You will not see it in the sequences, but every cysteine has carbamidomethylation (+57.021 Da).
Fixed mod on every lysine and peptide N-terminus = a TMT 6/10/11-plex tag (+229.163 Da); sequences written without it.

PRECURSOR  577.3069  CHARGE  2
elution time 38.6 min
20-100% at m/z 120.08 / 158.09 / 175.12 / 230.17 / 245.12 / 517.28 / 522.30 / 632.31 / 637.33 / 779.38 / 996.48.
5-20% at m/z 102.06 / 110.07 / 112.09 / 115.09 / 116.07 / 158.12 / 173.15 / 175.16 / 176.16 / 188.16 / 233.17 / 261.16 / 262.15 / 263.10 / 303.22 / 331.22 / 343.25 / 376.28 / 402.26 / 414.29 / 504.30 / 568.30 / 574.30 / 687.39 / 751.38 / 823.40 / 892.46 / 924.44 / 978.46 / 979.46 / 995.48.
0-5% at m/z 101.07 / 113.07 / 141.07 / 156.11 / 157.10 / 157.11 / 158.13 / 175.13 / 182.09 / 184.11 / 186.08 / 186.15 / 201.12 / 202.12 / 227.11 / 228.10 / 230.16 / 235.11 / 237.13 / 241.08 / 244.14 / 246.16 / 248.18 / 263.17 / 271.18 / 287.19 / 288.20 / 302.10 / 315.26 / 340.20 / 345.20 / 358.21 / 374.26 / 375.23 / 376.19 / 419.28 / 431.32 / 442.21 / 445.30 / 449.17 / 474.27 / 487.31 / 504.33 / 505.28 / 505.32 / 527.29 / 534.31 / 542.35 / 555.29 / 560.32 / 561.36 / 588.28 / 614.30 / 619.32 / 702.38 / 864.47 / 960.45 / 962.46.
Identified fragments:
mz,ion
175.12,y1 +R
262.15,y2 +S
375.23,y3 +L
522.30,y4 +F
637.33,y5 +D
823.40,y7 +AD
331.22,b1 +T
402.26,b2 +A
517.28,b3 +D
632.31,b4 +D
779.38,b5 +F
892.46,b6 +L
157.11,y1-H2O
158.09,y1-NH3
244.14,y2-H2O
245.12,y2-NH3
358.21,y3-NH3
504.30,y4-H2O
505.28,y4-NH3
619.32,y5-H2O
614.30,b4-H2O
303.22,a1
374.26,a2
751.38,a5
864.47,a6
568.30,prec-H2O 2+
201.12,LS internal
233.17,FL-CO internal
235.11,DF-CO internal
261.16,FL internal
263.10,DF internal
302.10,ADD internal
376.19,DFL internal
449.17,ADDF internal
112.09,imm. R-NH3
120.08,imm. F
230.17,cleaved tag
Ranking:
- TADDFLSR [secure]
Calculated mass: 1152.5978 Da; Error: +1.3 ppm; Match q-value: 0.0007; Source protein: Cyclin-H (Ccnh, Q61458); Taxon: Mus musculus; Measured neutral mass: 1152.599 Da; Residues whose order the peaks leave open: none

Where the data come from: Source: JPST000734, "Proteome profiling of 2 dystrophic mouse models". The biological source of the sample is Mus musculus. Sample conditions: strain: C57BL/6 background; material: tibialis anterior muscle; health: mixed: healthy and Duchenne muscular dystrophy models; time: 16 weeks of age; multiplexed genotypes: wild type, mdx, mdx52 (3 mice each); fraction: IEF fraction 21. Protein cleavage by trypsin. Fragmentation was carried out by HCD, with Q Exactive as the instrument.